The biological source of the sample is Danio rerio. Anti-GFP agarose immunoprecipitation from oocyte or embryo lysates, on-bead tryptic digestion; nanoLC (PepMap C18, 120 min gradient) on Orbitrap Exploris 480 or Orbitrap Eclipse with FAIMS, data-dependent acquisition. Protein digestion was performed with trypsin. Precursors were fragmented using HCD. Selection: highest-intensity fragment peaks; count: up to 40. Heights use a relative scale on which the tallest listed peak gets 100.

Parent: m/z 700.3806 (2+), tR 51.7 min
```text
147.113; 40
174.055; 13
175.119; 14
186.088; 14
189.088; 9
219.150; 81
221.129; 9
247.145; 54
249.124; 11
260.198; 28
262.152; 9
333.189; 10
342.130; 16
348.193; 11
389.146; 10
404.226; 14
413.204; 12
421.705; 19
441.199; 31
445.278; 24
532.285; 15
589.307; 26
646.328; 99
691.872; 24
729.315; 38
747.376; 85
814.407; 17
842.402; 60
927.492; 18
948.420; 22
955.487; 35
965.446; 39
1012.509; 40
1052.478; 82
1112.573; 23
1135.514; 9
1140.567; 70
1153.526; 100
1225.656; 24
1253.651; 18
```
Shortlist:
  REEEANLLGQIK (0.99)
Modifications: none; Formula: C59H102N18O21; Calculated mass: 1398.7467 Da; Mass error: -0.0 ppm; Matched intensity: 38%; Backbone bonds with an ion: 6 of 11; Source protein: Sodium/potassium-transporting ATPase subunit beta (atp1b1a, Q6NYH5)
Fragment assignments: 147.11 [y1] | 260.20 [y2] | 421.71 [b7++] | 445.28 [y4] | 691.87 [precursor-NH3++] | 729.32 [b6] | 814.41 [a7] | 842.40 [b7] | 927.49 [a8] | 955.49 [b8] | 1012.51 [b9] | 1112.57 [a10] | 1140.57 [b10] | 1225.66 [a11] | 1253.65 [b11]